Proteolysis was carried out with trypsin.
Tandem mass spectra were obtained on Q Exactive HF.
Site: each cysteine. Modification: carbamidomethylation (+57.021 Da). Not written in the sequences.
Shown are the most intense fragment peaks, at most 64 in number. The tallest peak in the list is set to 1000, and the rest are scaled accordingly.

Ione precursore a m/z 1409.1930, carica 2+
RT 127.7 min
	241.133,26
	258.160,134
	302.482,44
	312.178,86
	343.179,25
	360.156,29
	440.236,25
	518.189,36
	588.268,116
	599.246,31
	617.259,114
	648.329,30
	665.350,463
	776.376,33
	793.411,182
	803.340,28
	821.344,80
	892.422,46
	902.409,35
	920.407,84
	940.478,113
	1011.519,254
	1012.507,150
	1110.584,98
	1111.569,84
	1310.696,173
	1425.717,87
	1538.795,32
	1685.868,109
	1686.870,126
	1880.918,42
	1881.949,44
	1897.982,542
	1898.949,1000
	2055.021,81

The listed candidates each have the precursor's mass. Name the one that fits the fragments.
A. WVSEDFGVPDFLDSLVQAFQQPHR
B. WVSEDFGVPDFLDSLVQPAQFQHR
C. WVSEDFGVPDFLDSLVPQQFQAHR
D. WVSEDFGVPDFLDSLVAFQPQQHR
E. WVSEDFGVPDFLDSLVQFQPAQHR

D fits best. Ion types: b and y; matched: 12 for A, 12 for B, 11 for C, 15 for D and 12 for E.

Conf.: 0.99
Ion assignments: {"a2": 258.160, "y2": 312.178, "int. PDF": 360.156, "y3": 440.236, "int. PDFLD": 588.268, "b5-H2O": 599.246, "b5": 617.259, "y5-NH3": 648.329, "y5": 665.350, "y6-NH3": 776.376, "y6": 793.411, "b7-H2O": 803.340, "b7": 821.344, "a8": 892.422, "b8-H2O": 902.409, "b8": 920.407, "y7": 940.478, "y8": 1011.519, "y9": 1110.584, "y11": 1310.696, "y12": 1425.717, "y13": 1538.795, "y14": 1685.868, "y14 isotope": 1686.870, "y16-NH3": 1880.918, "y16": 1897.982}